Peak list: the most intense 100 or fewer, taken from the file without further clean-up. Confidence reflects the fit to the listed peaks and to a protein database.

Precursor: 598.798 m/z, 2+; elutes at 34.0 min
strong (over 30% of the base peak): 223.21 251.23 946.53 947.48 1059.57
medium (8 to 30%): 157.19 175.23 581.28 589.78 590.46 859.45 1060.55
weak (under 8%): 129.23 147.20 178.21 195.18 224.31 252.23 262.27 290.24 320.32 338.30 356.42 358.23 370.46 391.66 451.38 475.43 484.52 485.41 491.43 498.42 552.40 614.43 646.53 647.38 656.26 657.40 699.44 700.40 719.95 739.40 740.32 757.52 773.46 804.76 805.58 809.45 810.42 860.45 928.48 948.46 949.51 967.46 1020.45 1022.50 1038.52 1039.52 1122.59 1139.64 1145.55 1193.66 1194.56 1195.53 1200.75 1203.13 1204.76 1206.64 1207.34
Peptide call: HLSC[+57.0215]FTYLR
Probability correct: 0.99
Molecular formula: C54H81N15O14S
Calculated monoisotopic mass: 1195.5808 Da
Intensity explained: 73%
Assigned peaks: 946.53 = y7, 251.23 = b2, 223.21 = a2, 947.48 = y7 M+1, 1059.57 = y8, 589.78 = precursor-18^2, 1060.55 = y8 M+1, 859.45 = y6, 175.23 = y1, 157.19 = y1-18, 860.45 = y6 M+1, 699.44 = y5, 338.30 = b3, 552.40 = y4, 928.48 = y7-18, 320.32 = b3-18, 451.38 = y3, 1022.50 = b8, 498.42 = b4, 700.40 = y5 M+1

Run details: The sample was obtained from Arabidopsis thaliana. Affinity purification-mass spectrometry was used to identify proteins interacting with the Arabidopsis histone H3K4 methyltransferase SDG2 and the COMPASS-like subunit S2Lb. Immunoprecipitates from myc-SDG2 and S2Lb-GFP expressing seedlings were compared with wild-type seedling controls across biological replicates. Recorded for this sample: material: seedlings; time: 10 days old. Enzymatic digestion was performed using trypsin. The measurements were made on Orbitrap Fusion. Fragments were measured at unit resolution, so match them within 0.5 m/z.